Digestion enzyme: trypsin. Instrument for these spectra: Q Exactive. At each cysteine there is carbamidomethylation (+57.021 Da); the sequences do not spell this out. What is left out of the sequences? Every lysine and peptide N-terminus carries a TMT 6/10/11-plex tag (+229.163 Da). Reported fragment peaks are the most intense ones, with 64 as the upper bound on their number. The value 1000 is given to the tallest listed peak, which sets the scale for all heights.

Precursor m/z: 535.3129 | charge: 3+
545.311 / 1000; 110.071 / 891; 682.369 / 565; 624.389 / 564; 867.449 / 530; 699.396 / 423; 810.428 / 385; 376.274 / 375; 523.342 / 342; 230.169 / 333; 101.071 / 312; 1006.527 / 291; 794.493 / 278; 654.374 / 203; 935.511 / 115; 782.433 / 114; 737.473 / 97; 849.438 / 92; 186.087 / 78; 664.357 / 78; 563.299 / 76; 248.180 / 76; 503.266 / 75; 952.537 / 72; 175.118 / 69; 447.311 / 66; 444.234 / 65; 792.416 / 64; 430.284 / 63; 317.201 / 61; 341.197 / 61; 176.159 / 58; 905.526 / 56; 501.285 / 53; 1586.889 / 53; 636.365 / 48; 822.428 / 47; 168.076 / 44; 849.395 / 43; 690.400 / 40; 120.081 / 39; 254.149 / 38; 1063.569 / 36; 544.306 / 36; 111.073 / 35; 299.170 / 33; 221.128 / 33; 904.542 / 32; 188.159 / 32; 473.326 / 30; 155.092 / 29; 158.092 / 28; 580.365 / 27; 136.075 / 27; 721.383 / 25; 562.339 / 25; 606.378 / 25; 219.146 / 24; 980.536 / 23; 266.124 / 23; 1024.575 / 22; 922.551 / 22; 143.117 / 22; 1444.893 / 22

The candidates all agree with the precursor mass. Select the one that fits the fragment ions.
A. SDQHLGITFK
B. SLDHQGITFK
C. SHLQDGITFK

Answer: B, SLDHQGITFK.

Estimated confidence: 99%
Interpreted peaks: 101.071 (imm. Q) | 110.071 (imm. H) | 111.073 (imm. H M+1) | 120.081 (imm. F) | 158.092 (int QG-CO) | 186.087 (int QG) | 230.169 (cleaved tag) | 266.124 (int HQ) | 299.170 (int QGI) | 317.201 (b(1)) | 376.274 (y(1)) | 430.284 (b(2)) | 523.342 (y(2)) | 545.311 (b(3)) | 606.378 (y(3)-H2O) | 624.389 (y(3)) | 654.374 (a(4)) | 664.357 (b(4)-H2O) | 682.369 (b(4)) | 737.473 (y(4)) | 782.433 (a(5)) | 792.416 (b(5)-H2O) | 794.493 (y(5)) | 810.428 (b(5)) | 849.438 (b(6)-H2O) | 867.449 (b(6)) | 904.542 (y(6)-H2O) | 905.526 (y(6)-NH3) | 922.551 (y(6)) | 952.537 (a(7)) | 980.536 (b(7)) | 1063.569 (b(8)-H2O)